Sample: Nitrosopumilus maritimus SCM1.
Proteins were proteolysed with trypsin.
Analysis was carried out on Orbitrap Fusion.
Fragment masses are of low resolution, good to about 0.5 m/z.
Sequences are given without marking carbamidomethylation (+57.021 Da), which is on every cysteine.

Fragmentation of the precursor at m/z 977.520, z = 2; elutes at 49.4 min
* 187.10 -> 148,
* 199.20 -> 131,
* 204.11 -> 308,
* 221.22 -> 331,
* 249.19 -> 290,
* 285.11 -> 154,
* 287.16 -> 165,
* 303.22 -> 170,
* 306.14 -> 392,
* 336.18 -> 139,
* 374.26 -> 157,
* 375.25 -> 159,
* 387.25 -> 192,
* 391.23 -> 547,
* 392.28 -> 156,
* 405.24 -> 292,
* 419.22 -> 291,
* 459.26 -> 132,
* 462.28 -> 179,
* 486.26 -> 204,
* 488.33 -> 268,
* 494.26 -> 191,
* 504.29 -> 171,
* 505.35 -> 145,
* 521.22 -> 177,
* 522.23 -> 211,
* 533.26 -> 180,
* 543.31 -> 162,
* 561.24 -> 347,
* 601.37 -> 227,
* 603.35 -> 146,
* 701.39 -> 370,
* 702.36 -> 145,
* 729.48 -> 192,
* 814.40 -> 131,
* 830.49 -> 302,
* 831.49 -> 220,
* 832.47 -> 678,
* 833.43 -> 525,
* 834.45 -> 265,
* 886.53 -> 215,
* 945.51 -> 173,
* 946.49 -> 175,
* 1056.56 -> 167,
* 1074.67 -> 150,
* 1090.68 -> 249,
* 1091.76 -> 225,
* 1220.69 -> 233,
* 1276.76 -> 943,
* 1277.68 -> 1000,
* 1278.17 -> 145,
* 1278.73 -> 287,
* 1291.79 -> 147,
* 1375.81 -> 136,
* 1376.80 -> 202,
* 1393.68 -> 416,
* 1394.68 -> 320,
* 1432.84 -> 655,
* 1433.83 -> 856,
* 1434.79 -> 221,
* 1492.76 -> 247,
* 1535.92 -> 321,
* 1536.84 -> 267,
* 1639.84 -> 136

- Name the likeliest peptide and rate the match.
  TFSSVGVGELFTQLNAVGK (99%)

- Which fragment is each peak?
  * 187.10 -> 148 y2-NH3+,
* 199.20 -> 131 ?,
* 204.11 -> 308 y2+,
* 221.22 -> 331 a2+,
* 249.19 -> 290 b2+,
* 285.11 -> 154 ?,
* 287.16 -> 165 ?,
* 303.22 -> 170 y3+,
* 306.14 -> 392 ?,
* 336.18 -> 139 b3+,
* 374.26 -> 157 y4+,
* 375.25 -> 159 ?,
* 387.25 -> 192 ?,
* 391.23 -> 547 ?,
* 392.28 -> 156 ?,
* 405.24 -> 292 b4-H2O+,
* 419.22 -> 291 ?,
* 459.26 -> 132 ?,
* 462.28 -> 179 ?,
* 486.26 -> 204 ?,
* 488.33 -> 268 y5+,
* 494.26 -> 191 a5+,
* 504.29 -> 171 b5-H2O+,
* 505.35 -> 145 ?,
* 521.22 -> 177 ?,
* 522.23 -> 211 b5+,
* 533.26 -> 180 ?,
* 543.31 -> 162 ?,
* 561.24 -> 347 b6-H2O+,
* 601.37 -> 227 y6+,
* 603.35 -> 146 ?,
* 701.39 -> 370 ?,
* 702.36 -> 145 ?,
* 729.48 -> 192 y7+,
* 814.40 -> 131 ?,
* 830.49 -> 302 y8+,
* 831.49 -> 220 ?,
* 832.47 -> 678 ?,
* 833.43 -> 525 ?,
* 834.45 -> 265 ?,
* 886.53 -> 215 ?,
* 945.51 -> 173 ?,
* 946.49 -> 175 ?,
* 1056.56 -> 167 ?,
* 1074.67 -> 150 ?,
* 1090.68 -> 249 y10+,
* 1091.76 -> 225 ?,
* 1220.69 -> 233 ?,
* 1276.76 -> 943 y12+,
* 1277.68 -> 1000 ?,
* 1278.17 -> 145 ?,
* 1278.73 -> 287 ?,
* 1291.79 -> 147 ?,
* 1375.81 -> 136 y13+,
* 1376.80 -> 202 ?,
* 1393.68 -> 416 ?,
* 1394.68 -> 320 ?,
* 1432.84 -> 655 y14+,
* 1433.83 -> 856 ?,
* 1434.79 -> 221 ?,
* 1492.76 -> 247 ?,
* 1535.92 -> 321 ?,
* 1536.84 -> 267 ?,
* 1639.84 -> 136 ?

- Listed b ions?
  b2, b3 and b5.

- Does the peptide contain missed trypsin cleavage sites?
  The peptide contains none.

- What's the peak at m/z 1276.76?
  m/z 1276.76 is identified as y12+, representing the last 12 residues (GELFTQLNAVGK), charge 1+.

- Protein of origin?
  Uroporphyrinogen III synthase HEM4 (Nmar_0493, A9A1A3), residues 119 to 137.